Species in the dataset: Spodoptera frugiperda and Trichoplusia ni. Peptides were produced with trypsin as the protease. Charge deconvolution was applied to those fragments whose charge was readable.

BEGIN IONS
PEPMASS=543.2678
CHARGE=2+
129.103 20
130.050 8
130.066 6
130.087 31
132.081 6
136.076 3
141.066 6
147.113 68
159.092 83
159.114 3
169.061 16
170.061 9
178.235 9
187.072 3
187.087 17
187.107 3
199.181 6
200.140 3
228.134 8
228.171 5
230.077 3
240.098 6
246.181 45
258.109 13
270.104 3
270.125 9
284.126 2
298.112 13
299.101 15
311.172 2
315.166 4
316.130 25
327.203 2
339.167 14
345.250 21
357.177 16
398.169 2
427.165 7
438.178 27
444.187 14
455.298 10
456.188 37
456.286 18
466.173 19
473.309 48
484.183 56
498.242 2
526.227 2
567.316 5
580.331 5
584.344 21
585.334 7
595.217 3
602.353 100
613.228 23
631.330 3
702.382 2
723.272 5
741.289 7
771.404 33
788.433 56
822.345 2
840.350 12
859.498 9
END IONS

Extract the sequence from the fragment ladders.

Charge 2+ and m/z 543.2678 put the neutral mass of the precursor at 1084.521 Da.

y ladder (C-terminus first), start = water + proton (19.018):
y1 147.113: +128.095 = K
y2 246.181: +99.068 = V
y3 345.250: +99.069 = V
y4 473.309: +128.059 = Q
y5 602.353: +129.044 = E
y6 788.433: +186.080 = W
Delta (MH+ - last y): 297.10 = possibly C(+57.02) + H

b ladder, starting at 1.007 for a proton, read from the N-terminus:
b 187.072: +186.065 = possibly W, or A + D, or E + G
b 484.183: +297.111 = residues not identified by this step
b 613.228: +129.045 = E
b 741.289: +128.061 = Q
b 840.350: +99.061 = V
The gap from the last b ion to the whole peptide (MH+, less water) is 227.17, which corresponds to possibly K + V

Between the cleavages of b 187.072 and y 788.433, by the precursor mass: 111.03 = E(-18.01)

Putting the steps together: (186.065 Da)E(-18.01)WEQVVK. This is not a full sequence.

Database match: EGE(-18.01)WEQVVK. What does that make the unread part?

The gap of 186.065 is EG, calculated 186.064.
Total: 1084.519 Da calculated, 1084.521 Da from the precursor.

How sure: 0.85
Fragment annotation:
mz,ion
129.10,y1-H2O
130.09,y1-NH3
147.11,y1
159.09,imm(W)
169.06,b2-H2O
187.07,b2
200.14,QV-CO internal
228.13,QV internal
228.17,y2-H2O
240.10,EQ-H2O internal
246.18,y2
258.11,EQ internal
316.13,WE internal
327.20,QVV internal
339.17,EQV-H2O internal
345.25,y3
357.18,EQV internal
427.17,E(-18.01)WE internal
444.19,WEQ internal
455.30,y4-H2O
456.19,a4
456.29,y4-NH3
466.17,b4-H2O
473.31,y4
484.18,b4
584.34,y5-H2O
595.22,b5-H2O
602.35,y5
613.23,b5
723.27,b6-H2O
741.29,b6
771.40,y6-NH3
788.43,y6
822.35,b7-H2O
840.35,b7